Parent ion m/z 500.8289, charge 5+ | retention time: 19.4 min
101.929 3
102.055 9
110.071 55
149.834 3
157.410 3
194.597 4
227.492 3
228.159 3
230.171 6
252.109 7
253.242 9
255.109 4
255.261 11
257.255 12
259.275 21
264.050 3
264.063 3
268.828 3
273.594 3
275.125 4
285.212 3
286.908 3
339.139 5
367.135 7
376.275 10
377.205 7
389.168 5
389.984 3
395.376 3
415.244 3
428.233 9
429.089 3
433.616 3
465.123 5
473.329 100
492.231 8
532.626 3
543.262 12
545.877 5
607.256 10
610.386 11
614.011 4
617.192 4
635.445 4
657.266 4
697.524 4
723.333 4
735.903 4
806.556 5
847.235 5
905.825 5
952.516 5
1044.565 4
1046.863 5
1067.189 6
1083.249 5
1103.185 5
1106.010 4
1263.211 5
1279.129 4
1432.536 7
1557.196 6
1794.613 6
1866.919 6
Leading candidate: [TMT6plex]-M[Oxidation]DDEDDRNNSSDGGHHPK[TMT6plex] - 90%
Modifications: a TMT 6/10/11-plex tag on the N-terminus, oxidation on M1 and a TMT 6/10/11-plex tag on K18; Calculated monoisotopic mass: 2499.1086 Da; Precursor mass error: -0.2 ppm; Bond coverage: 7 of 17; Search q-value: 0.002; Order not fixed by the main ion series: E4-G13, G14-H15
Ions assigned:
101.929 3 unknown
102.055 9 imm. E
110.071 55 imm. H
149.834 3 unknown
157.410 3 unknown
194.597 4 unknown
227.492 3 unknown
228.159 3 unknown
230.171 6 tag ion
252.109 7 internal GGH
253.242 9 unknown
255.109 4 unknown
255.261 11 unknown
257.255 12 unknown
259.275 21 unknown
264.050 3 unknown
264.063 3 unknown
268.828 3 y5+++
273.594 3 unknown
275.125 4 internal HH
285.212 3 unknown
286.908 3 unknown
339.139 5 unknown
367.135 7 internal DGGH
376.275 10 y1+
377.205 7 b1+
389.168 5 internal GGHH
389.984 3 unknown
395.376 3 unknown
415.244 3 unknown
428.233 9 b2-CH4SO+
429.089 3 unknown
433.616 3 unknown
465.123 5 unknown
473.329 100 y2+
492.231 8 b2+
532.626 3 unknown
543.262 12 b3-CH4SO+
545.877 5 unknown
607.256 10 b3+
610.386 11 y3+
614.011 4 unknown
617.192 4 unknown
635.445 4 unknown
657.266 4 unknown
697.524 4 unknown
723.333 4 unknown
735.903 4 unknown
806.556 5 unknown
847.235 5 unknown
905.825 5 unknown
952.516 5 unknown
1044.565 4 unknown
1046.863 5 unknown
1067.189 6 unknown
1083.249 5 unknown
1103.185 5 unknown
1106.010 4 unknown
1263.211 5 unknown
1279.129 4 unknown
1432.536 7 unknown
1557.196 6 unknown
1794.613 6 unknown
1866.919 6 unknown

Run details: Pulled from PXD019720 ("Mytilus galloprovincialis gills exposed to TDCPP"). The material is from Mytilus galloprovincialis. Conditions of this sample: run type: fraction series; material: gills; mixed conditions: control, solvent control (acetone) and TDCPP 10 µg/L at 7 and 28 days; extract: high pH reversed-phase peptide fraction; fraction: fraction 4. The proteins underwent trypsin digestion. Spectra from LTQ Orbitrap Elite.